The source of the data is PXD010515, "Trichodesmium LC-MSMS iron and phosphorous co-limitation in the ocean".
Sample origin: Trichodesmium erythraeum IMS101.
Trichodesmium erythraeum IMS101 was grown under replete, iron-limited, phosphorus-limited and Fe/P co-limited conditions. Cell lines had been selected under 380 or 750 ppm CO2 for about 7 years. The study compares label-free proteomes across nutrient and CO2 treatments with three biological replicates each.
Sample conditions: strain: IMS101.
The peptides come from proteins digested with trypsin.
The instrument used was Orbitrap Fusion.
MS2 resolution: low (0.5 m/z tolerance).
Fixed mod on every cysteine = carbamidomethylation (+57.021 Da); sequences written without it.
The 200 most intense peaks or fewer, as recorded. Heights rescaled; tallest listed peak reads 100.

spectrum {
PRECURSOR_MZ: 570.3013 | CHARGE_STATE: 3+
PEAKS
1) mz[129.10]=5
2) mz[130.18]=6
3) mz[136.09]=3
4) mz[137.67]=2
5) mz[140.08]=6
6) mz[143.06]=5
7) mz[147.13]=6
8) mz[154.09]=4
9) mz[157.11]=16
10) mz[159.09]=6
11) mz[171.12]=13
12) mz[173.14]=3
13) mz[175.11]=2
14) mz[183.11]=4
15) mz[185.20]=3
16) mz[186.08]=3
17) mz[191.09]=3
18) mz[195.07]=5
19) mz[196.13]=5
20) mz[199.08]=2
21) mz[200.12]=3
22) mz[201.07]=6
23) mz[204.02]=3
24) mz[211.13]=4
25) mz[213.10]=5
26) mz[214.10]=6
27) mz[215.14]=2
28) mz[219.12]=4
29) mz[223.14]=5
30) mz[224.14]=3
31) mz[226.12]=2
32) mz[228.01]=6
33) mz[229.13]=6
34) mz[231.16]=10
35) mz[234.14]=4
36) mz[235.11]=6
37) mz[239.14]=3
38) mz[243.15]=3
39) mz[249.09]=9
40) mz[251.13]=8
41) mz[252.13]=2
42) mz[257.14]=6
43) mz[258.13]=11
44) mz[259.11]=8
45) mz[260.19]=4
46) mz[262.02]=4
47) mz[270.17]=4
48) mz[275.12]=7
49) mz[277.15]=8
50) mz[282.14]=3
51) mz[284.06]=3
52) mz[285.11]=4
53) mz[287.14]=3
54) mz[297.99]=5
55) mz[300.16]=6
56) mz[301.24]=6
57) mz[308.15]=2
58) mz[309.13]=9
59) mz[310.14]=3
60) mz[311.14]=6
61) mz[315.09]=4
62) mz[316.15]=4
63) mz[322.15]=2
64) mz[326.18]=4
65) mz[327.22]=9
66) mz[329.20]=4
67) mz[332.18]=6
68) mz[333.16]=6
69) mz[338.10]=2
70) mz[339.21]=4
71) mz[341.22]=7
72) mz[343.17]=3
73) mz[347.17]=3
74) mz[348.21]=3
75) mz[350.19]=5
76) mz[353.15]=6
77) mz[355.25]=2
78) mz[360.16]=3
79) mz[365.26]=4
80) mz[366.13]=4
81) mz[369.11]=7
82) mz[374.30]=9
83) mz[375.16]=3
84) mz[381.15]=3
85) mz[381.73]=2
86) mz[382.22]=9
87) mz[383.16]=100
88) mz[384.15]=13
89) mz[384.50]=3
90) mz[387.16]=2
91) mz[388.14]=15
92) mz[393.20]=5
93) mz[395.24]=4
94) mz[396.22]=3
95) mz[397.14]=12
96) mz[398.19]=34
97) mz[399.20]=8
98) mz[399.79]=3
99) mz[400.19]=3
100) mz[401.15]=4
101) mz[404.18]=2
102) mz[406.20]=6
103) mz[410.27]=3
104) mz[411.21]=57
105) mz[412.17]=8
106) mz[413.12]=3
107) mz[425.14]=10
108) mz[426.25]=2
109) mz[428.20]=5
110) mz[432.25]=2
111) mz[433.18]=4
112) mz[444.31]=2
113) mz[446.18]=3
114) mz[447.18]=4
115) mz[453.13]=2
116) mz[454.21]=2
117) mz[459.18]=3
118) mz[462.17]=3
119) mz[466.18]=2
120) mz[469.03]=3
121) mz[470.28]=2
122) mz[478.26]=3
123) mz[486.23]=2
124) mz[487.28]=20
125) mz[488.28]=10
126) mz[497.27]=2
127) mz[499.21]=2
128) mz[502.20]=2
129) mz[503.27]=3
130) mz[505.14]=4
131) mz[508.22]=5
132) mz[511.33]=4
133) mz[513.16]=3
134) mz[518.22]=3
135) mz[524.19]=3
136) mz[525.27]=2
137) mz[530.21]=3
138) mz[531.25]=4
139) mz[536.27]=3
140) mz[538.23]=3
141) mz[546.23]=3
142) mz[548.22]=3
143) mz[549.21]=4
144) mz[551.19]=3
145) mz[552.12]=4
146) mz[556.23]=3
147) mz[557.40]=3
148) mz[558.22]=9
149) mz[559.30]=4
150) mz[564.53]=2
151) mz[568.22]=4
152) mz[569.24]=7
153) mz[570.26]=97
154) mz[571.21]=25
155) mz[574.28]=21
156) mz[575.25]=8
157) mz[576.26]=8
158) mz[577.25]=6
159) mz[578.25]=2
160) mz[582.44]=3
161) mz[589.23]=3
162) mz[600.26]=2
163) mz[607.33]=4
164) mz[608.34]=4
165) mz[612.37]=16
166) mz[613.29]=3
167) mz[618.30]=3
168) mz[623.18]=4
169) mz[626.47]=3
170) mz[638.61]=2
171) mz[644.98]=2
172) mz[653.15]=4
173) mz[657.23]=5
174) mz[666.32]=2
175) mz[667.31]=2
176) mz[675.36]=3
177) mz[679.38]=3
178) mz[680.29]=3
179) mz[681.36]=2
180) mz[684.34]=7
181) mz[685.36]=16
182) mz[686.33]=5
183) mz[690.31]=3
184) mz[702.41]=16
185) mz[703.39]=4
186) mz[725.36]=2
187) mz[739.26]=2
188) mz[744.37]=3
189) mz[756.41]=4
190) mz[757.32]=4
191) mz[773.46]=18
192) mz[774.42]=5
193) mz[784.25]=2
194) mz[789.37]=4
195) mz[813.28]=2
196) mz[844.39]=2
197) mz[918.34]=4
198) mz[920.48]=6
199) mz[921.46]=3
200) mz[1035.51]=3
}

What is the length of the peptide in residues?
The peptide has 15 residues.

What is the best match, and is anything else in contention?
1) EFEVAVNFAQSLVQK: 99%

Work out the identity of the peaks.
y1 +K 147.13; y2 +Q 275.12; y3 +V 374.30; y4 +L 487.28; y5 +S 574.28; y6 +Q 702.41; y7 +A 773.46; y8 +F 920.48; b2 +EF 277.15; b3 +E 406.20; b5 +VA 576.26; b6 +V 675.36; b7 +N 789.37; y2-NH3 258.13; y6-NH3 685.36; b3-H2O 388.14; b5-H2O 558.22; a2 249.09; y3 isotope 375.16; b5-H2O isotope 559.30; y5 isotope 575.25; y6-NH3 isotope 686.33; y6 isotope 703.39; y7 isotope 774.42; y8 isotope 921.46